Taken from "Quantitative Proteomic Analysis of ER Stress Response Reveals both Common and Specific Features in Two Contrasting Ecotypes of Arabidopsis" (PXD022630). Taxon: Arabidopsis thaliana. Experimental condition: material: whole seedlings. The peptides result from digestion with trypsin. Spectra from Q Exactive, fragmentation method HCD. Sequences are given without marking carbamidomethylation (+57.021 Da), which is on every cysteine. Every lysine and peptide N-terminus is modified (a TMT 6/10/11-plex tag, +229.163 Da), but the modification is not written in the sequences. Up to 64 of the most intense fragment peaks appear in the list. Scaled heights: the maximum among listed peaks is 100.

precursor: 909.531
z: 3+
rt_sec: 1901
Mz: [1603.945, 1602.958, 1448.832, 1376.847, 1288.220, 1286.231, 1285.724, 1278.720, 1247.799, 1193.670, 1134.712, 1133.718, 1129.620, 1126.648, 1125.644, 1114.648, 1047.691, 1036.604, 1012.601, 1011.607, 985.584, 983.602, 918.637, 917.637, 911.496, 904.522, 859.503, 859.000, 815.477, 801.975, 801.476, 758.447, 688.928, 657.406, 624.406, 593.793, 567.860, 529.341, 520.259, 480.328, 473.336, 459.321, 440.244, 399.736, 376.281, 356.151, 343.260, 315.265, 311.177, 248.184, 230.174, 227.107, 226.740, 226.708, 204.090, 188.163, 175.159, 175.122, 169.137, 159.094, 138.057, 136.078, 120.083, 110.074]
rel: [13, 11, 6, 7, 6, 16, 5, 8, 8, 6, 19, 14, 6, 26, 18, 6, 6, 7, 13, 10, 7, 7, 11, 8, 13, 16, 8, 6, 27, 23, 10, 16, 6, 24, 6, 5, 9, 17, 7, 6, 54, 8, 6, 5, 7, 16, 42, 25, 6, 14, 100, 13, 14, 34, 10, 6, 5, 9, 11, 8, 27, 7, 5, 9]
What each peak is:
159.094: immonium W
230.174: whole tag
311.177: int PVN
315.265: a(1)
343.260: b(1)
356.151: int PEE
376.281: y(1)
459.321: y(4)²⁺
473.336: y(2)
529.341: b(2)
657.406: b(3)
758.447: b(4)
801.476: y(10)²⁺
815.477: b(5)
917.637: y(4)
983.602: a(7)
1011.607: b(7)
1125.644: b(8)
1133.718: y(6)
1134.712: y(6) 13C
Rank 1: IWQTGPVNPEEISESKPK [99%]
Mods: only the fixed ones
Intensity explained: 49%
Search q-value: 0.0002